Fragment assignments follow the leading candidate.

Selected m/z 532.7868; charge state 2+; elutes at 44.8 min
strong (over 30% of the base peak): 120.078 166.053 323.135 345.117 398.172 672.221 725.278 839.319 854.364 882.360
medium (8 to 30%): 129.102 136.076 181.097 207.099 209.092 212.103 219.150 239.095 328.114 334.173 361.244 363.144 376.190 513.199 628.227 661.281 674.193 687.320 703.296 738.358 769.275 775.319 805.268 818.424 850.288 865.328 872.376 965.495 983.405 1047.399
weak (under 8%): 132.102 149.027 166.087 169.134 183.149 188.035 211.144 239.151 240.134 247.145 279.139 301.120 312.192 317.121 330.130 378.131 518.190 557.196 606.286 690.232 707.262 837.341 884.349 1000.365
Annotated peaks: 219.150 = a2 | 818.424 = y7 | 334.173 = a3 | 965.495 = y8 | 361.244 = y3 | 132.102 = y1 | 247.145 = b2
Proposed peptide: VFDDVQKTL (high)
Monoisotopic mass: 1063.5550 Da
Precursor mass error: +3.8 ppm
Intensity explained: 7%
Backbone bonds with an ion: 4 of 8
Protein's organism: Homo sapiens
Order not shown by the fragments: D3-Q6, K7-T8

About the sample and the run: This sample is of Homo sapiens origin. The study identifies influenza B virus peptides presented by HLA-B*07:02, -B*08:01 and -B*35:01, using C1R B-lymphoblastoid cells transfected with each allele, infected with influenza B or left uninfected, and profiling HLA class I immunopeptidomes. This deposit holds the uninfected C1R.B*07:02 and C1R.B*35:01 samples, each split into 9 peptide fraction pools. The sample: strain: C1R.B*35:01; material: B-lymphoblastoid cells; genotype: transfected with HLA-B*35:01; treatment: uninfected; extract: HLA class I peptides immunopurified with W6/32 antibody; fraction: pool 6. There was no protease digestion in this experiment. Spectra from Q Exactive.